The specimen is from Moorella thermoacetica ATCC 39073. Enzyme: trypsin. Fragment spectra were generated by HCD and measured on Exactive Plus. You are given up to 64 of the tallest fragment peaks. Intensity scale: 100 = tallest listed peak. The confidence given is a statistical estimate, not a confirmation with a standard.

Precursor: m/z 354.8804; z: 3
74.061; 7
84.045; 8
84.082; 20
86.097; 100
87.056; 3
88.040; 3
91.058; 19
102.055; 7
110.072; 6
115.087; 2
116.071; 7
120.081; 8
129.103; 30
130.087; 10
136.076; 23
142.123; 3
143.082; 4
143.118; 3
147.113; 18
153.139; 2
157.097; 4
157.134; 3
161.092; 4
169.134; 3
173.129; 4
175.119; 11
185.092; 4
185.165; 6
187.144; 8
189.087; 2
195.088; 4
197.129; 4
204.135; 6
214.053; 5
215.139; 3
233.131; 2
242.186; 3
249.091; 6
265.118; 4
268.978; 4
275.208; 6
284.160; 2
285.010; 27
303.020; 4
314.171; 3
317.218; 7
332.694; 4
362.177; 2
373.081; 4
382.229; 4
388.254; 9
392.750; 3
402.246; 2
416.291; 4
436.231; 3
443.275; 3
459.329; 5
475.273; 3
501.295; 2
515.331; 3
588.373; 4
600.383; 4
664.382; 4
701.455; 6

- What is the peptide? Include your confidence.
  LTM[Oxidation]LEAIKK
Assignment confidence: 99%

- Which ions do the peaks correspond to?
  y1 147.113, y1++ 74.061, y2 275.208, y4 459.329, y5 588.373, y6 701.455, y8++ 475.273, b2 215.139, b3 362.177, y1-H2O 129.103, y1-NH3 130.087, y8-CH4SO++ 443.275, b2-H2O 197.129, a2 187.144, int. LEA 314.171, imm. E-H2O 84.045, imm. K-NH3 84.082, imm. L/I 86.097, imm. E 102.055

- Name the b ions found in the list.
  b2 and b3.